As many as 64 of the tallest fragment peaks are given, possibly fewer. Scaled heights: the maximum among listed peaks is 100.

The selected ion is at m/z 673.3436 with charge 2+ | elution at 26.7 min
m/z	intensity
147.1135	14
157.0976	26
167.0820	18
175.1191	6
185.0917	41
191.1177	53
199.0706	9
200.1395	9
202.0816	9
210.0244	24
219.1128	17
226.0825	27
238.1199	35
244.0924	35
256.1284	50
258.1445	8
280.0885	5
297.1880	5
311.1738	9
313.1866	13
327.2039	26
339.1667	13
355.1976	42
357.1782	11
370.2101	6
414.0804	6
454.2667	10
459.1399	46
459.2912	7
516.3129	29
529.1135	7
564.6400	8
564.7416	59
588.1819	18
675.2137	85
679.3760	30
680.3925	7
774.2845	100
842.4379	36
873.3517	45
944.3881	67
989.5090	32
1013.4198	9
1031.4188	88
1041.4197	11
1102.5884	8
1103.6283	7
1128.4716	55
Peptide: ENLFYYGPSKK
Probability correct: 99%
Could also be: none found
Chemical formula: C64H92N14O18
Monoisotopic mass: 1344.6714 Da
Precursor error: +0.9 ppm
Share of listed intensity explained: 19%
Cleavages seen: 7 of 10
Measured neutral mass: 1344.673 Da
Stretches of unproven order: E1-N2, P8-K10
Assigned peaks: 147.11 (y(1)), 459.29 (y(4)), 516.31 (y(5)), 679.38 (y(6)), 842.44 (y(7)), 989.51 (y(8)), 1102.59 (y(9)), 244.09 (b(2)), 357.18 (b(3)), 226.08 (b(2)-H2O), 339.17 (b(3)-H2O)

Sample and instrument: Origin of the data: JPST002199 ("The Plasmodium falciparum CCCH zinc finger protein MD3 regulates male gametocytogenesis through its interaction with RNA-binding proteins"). Recorded for this sample: organism: Plasmodium falciparum. Enzyme: trypsin. Peptides were fragmented with HCD.